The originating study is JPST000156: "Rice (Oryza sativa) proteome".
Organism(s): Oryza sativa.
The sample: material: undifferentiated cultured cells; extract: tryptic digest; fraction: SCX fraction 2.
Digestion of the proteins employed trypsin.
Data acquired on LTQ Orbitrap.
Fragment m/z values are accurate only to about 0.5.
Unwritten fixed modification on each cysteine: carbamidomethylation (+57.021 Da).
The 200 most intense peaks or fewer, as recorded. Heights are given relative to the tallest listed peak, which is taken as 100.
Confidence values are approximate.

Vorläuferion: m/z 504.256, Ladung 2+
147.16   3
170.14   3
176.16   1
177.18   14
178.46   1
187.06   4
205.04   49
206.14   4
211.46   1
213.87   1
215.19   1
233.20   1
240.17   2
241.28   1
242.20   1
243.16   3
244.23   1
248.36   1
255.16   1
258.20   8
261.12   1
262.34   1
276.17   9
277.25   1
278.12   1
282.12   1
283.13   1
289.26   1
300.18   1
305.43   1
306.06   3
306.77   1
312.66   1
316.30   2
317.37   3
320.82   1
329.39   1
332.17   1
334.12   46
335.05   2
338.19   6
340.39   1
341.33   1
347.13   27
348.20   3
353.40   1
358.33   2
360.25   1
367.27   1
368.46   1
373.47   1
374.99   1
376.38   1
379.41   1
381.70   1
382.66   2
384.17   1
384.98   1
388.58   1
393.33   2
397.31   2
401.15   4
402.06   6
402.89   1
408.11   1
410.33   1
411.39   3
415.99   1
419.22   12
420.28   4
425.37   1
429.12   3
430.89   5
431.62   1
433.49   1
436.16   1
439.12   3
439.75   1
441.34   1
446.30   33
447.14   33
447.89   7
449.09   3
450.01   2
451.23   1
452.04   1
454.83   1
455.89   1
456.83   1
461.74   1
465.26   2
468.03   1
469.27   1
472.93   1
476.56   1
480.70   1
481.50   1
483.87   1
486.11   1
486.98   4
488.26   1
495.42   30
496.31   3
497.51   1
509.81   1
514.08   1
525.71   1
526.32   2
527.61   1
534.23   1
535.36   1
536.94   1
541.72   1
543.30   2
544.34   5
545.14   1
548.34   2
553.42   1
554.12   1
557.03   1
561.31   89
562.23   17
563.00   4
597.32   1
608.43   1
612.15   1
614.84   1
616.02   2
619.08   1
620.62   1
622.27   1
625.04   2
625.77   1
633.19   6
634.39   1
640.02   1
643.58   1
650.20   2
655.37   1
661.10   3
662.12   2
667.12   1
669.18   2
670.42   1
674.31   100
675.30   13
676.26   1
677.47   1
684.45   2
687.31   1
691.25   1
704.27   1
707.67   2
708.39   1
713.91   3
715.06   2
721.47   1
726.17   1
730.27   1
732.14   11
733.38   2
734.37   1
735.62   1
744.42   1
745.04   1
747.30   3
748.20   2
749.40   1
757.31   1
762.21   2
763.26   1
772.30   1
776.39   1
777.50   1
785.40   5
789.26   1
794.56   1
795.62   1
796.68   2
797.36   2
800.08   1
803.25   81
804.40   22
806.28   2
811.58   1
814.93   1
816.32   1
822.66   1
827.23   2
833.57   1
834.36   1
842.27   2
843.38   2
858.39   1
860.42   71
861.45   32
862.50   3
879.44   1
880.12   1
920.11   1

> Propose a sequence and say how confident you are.
FGELDVAEK 99%

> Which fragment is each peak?
y(1)	147.16
a(2)	177.18
b(2)-H2O	187.06
b(2)	205.04
y(2)-H2O	258.20
y(2)	276.17
a(3)	306.06
b(3)	334.12
y(3)	347.13
a(4)	419.22
y(4)	446.30
b(4)	447.14
precursor-H2O++	495.42
y(5)-H2O	543.30
y(5)	561.31
y(6)	674.31
y(6) isotope	675.30
y(7)-H2O	785.40
y(7)	803.25
y(7) isotope	804.40
y(8)	860.42

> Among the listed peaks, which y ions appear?
y1, y2, y3, y4, y5, y6, y7 and y8.

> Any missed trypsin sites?
No.

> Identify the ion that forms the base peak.
At m/z 674.31 the ion is y(6), which denotes the last 6 residues (LDVAEK), charge 1+.